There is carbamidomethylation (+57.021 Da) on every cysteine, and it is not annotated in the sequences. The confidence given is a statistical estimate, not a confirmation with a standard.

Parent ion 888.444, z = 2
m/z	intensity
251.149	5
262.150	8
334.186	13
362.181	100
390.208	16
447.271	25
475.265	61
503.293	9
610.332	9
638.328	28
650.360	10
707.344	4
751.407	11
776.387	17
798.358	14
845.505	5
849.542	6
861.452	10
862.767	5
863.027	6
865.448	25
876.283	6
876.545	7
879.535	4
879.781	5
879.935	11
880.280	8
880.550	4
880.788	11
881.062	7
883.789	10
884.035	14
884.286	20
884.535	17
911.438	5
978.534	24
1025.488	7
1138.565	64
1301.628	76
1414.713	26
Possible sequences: {"[-17.0265]-QLHLYCLNTFIQSR": "confident, 99%"}
Formula: C80H122N22O22S | Monoisotopic mass: 1774.8825 Da | Matched intensity: 79% | Backbone bonds with an ion: 11 of 13 | Protein's organism: Homo sapiens | Measured neutral mass: 1774.873 Da | Stretches of unproven order: Q1-L2, S13-R14
What each peak is: 251.149 = LH internal; 262.150 = y(2); 334.186 = a(3); 362.181 = b(3); 390.208 = y(3); 447.271 = a(4); 475.265 = b(4); 503.293 = y(4); 610.332 = a(5); 638.328 = b(5); 650.360 = y(5); 751.407 = y(6); 776.387 = y(12)²⁺; 798.358 = b(6); 865.448 = y(7); 879.935 = precursor-NH3²⁺; 911.438 = b(7); 978.534 = y(8); 1025.488 = b(8); 1138.565 = y(9); 1301.628 = y(10); 1414.713 = y(11)

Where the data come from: The sample was sourced from Homo sapiens. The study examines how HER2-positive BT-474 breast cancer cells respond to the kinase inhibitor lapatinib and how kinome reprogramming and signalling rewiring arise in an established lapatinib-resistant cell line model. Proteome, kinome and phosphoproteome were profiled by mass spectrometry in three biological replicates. Sample conditions: strain: BT-474; material: cultured breast cancer cells; extract: full proteome, hydrophilic strong anion exchange fractionation; fraction: 3. Protease used: trypsin. Ion dissociation was performed by HCD.